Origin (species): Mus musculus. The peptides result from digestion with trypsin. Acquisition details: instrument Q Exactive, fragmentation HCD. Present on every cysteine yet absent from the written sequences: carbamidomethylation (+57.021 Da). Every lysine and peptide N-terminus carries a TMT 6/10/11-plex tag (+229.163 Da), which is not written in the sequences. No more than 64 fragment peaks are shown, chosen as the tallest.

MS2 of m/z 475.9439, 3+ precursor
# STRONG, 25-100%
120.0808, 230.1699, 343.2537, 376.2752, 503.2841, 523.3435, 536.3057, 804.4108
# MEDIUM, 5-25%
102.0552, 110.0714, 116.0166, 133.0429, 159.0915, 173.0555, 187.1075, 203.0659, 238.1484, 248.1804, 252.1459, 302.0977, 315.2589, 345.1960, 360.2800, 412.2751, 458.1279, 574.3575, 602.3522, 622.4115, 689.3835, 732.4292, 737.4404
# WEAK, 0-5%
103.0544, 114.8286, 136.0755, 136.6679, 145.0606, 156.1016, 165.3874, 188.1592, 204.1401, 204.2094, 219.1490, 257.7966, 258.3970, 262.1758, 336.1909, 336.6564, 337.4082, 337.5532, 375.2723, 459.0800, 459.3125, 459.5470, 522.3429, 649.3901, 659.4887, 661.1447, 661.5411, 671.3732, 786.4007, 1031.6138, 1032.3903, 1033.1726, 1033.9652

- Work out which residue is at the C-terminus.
  It is lysine (K).

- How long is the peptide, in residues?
  Number of residues: 8.

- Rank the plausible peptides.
  LCVSDVFK (prob. 99%)

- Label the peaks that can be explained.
  376.2752 (y1), 523.3435 (y2), 262.1758 (y2^2), 622.4115 (y3), 737.4404 (y4), 343.2537 (b1), 503.2841 (b2), 602.3522 (b3), 689.3835 (b4), 804.4108 (b5), 671.3732 (b4-H2O), 786.4007 (b5-H2O), 315.2589 (a1), 574.3575 (a3), 187.1075 (int VS), 203.0659 (int SD), 120.0808 (F immonium), 133.0429 (C(cam) immonium), 230.1699 (tag ion)

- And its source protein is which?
  HBS1-like protein (Hbs1l, Q69ZS7), residues 488 to 495.

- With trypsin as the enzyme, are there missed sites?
  The peptide contains none.

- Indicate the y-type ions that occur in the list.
  y1, y2, y3 and y4.

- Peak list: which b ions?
  b1, b2, b3, b4 and b5.